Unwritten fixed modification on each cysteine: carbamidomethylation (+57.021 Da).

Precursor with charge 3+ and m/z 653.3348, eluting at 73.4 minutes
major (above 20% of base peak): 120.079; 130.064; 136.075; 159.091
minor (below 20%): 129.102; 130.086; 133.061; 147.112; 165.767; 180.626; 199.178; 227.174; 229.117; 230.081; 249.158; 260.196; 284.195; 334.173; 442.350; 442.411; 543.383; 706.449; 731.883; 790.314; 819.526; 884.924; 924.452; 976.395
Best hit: KGSEDSADWYLYGLLLK
Confidence: good, 90%
Modified residues: none
Chemical formula: C91H136N20O28
Monoisotopic mass: 1956.9833 Da
Mass error: -0.4 ppm
Intensity explained: 70%
Bonds covered: 7 of 16
Protein match: Cytochrome c-type biogenesis protein H TPR domain-containing protein (HMPREF9195_01788, A0AA87NQN6)
Marked peaks: 129.102 is y1-H2O, 130.086 is y1-NH3, 136.075 is imm. Y, 147.112 is y1, 159.091 is imm. W, 199.178 is LL-CO internal, 227.174 is LL internal, 260.196 is y2, 284.195 is GLL internal, 334.173 is LYG internal, 543.383 is y5, 706.449 is y6, 790.314 is b8, 819.526 is y7, 976.395 is b9

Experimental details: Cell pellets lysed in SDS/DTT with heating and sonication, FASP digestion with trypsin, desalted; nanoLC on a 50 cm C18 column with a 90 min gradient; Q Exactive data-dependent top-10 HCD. Experimental condition: material: cell pellet. The peptides come from proteins digested with trypsin. Acquisition instrument: Q Exactive.